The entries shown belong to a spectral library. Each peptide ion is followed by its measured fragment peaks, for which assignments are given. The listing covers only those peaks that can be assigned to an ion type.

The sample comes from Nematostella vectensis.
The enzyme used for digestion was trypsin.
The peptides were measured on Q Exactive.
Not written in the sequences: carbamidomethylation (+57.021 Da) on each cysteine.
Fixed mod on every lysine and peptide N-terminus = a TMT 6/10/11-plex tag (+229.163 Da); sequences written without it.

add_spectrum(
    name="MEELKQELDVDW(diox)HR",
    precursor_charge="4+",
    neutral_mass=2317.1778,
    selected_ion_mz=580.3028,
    mz_array=np.array([101.071,102.055,110.071,158.092,175.118,229.118,230.169,312.177,361.209,486.323,490.251,513.219,530.245,591.299,615.364,619.294,628.243,645.271,732.378,744.340,859.366,972.451,1061.640,1071.623,1089.634,1101.485,1189.698,1217.692,1318.739,1329.715,1346.734,1459.815,1556.829,1574.846]),
    intensity_array=np.array([19,32,22,4,34,4,54,11,12,6,21,26,35,6,4,57,4,48,7,38,43,11,21,7,100,3,11,45,20,5,47,3,3,23]),
    annotation=["Imm-Q","Imm-E","Imm-H","y1-NH3","y1","internal-LD","whole tag","y2","b1","internal-KQ","b2","y3-NH3","y3","a3","internal-KQE","b3","y4-NH3","y4","b4","y5","y6","y7","a5","b5-H2O","b5","y8","a6","b6","a7","b7-NH3","b7","b8","b9-H2O","b9"]
)
Match probability: 90%

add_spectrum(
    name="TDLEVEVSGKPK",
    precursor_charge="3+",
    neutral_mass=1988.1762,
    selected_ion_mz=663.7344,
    mz_array=np.array([102.055,230.169,303.221,331.216,358.159,376.274,446.243,473.327,559.326,688.368,787.436,830.583,887.604,974.636,1015.545,1073.705,1202.745,1301.816,1430.855,1488.860,1516.855,1543.939,1658.966]),
    intensity_array=np.array([9,100,5,13,4,29,44,84,11,32,18,7,21,39,10,31,14,20,9,13,28,20,8]),
    annotation=["Imm-E","whole tag","a1","b1","internal-DLE","y1","b2","y2","b3","b4","b5","y3","y4","y5","b7","y6","y7","y8","y9","a10","b10","y10","y11"]
)
Match probability: 99%

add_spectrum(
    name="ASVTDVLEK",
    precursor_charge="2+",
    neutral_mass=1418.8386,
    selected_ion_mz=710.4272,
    mz_array=np.array([102.055,230.169,273.211,301.206,360.243,370.229,376.275,388.238,459.311,487.306,505.317,588.354,618.400,701.421,703.380,717.468,802.448,832.496,915.536,933.542,1032.612,1044.575,1119.643]),
    intensity_array=np.array([3,100,14,23,4,2,34,18,8,14,15,6,14,9,46,27,20,7,12,15,5,13,12]),
    annotation=["Imm-E","whole tag","a1","b1","a2","b2-H2O","y1","b2","a3","b3","y2","b4","y3","p-H2O²⁺","b5","y4","b6","y5","b7","y6","y7","b8","y8"]
)
Match probability: 99%